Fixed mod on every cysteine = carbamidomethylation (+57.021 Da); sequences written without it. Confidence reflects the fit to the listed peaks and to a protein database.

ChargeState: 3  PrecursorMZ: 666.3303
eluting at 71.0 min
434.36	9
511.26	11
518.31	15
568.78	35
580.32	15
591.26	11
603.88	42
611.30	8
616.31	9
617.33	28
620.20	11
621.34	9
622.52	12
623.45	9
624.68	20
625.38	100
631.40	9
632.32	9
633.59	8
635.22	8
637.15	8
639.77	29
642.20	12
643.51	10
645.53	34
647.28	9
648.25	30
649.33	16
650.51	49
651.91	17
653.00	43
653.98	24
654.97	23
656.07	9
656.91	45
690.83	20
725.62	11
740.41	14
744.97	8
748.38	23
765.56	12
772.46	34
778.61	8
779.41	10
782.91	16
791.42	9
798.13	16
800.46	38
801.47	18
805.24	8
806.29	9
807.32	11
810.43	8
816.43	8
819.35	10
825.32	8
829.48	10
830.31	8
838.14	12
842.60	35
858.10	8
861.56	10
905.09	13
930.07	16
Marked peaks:
b10++: 625.38
b5: 650.51
b9++: 568.78
y5: 617.33
y6: 748.38
b11++: 690.83
b13++: 798.13
y4: 518.31
b12++: 740.41
b8++: 511.26
y7: 861.56
b6: 779.41
Ranking:
1. HRLQN[Deamidated]EIEDLMVDVER, probability 75%
2. HRLQ[Deamidated]NEIEDLMVDVER, probability 15%
Positional isomers that this scan does not fully resolve.

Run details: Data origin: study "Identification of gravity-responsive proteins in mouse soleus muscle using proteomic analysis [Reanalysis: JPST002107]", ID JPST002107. The analysed material came from Mus musculus. Peptides were generated by digestion with trypsin. The peptide ions were fragmented by CID; the mass spectrometer was LTQ Orbitrap Elite. Fragment masses are of low resolution, good to about 0.5 m/z.